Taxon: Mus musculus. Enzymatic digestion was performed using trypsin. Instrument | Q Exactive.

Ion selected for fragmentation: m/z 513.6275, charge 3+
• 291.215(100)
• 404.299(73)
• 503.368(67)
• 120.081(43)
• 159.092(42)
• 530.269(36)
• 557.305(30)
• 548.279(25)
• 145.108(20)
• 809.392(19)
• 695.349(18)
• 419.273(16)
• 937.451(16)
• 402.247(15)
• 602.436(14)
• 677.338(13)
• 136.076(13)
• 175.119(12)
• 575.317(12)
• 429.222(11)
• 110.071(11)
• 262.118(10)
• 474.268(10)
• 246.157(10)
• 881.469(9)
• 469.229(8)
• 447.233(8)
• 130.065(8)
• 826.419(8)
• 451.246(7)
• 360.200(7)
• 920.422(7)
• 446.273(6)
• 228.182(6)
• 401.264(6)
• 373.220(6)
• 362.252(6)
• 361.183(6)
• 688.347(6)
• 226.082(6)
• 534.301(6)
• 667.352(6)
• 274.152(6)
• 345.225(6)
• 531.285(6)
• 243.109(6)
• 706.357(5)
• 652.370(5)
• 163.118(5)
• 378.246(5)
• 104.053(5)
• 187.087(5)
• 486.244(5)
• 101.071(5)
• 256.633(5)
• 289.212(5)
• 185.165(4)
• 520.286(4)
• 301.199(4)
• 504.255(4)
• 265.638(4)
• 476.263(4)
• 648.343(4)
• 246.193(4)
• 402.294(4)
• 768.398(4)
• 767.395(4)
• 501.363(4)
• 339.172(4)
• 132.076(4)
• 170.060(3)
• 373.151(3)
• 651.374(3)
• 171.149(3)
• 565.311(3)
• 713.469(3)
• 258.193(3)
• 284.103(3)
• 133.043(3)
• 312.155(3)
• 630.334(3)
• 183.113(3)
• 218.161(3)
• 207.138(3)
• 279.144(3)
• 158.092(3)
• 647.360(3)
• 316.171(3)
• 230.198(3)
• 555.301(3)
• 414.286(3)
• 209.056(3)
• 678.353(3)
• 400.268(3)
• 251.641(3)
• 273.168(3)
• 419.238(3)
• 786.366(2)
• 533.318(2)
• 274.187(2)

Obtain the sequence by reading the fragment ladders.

The precursor at m/z 513.6275, charge 3+, has a neutral mass of 1537.861 Da.

Beginning at water plus a proton (19.018), read the y ions from the C-terminus:
y1 291.215: +272.197 = K(+144.10)
y2 404.299: +113.084 = L/I
y3 503.368: +99.069 = V
y4 602.436: +99.068 = V
The gap from the last y ion to the whole peptide (MH+) is 936.43, which corresponds to a gap, not read here

b ladder from the N-terminus, baseline proton = 1.007:
b1 246.157: +245.150 = T with the terminal +144.10
b2 360.200: +114.043 = N
b3 447.233: +87.033 = S
b4 548.279: +101.046 = T
b5 695.349: +147.070 = F
b6 809.392: +114.043 = N
b7 937.451: +128.059 = Q

The matched peptide reads (+144.10)-TNSTFNQVVLK(+144.10) and has a calculated mass of 1537.871 Da. Telling L from I takes more than these masses.

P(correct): 90%
What each peak is: 291.215 [y1], 404.299 [y2], 503.368 [y3], 602.436 [y4], 246.157 [b1], 360.200 [b2], 447.233 [b3], 548.279 [b4], 695.349 [b5], 809.392 [b6], 937.451 [b7], 274.187 [y1-NH3], 713.469 [y5-NH3], 429.222 [b3-H2O], 530.269 [b4-H2O], 677.338 [b5-H2O], 920.422 [b7-NH3], 218.161 [a1], 419.238 [a3], 520.286 [a4], 667.352 [a5], 243.109 [internal-NQ], 262.118 [internal-FN], 101.071 [immonium Q], 120.081 [immonium F], 145.108 [intact tag]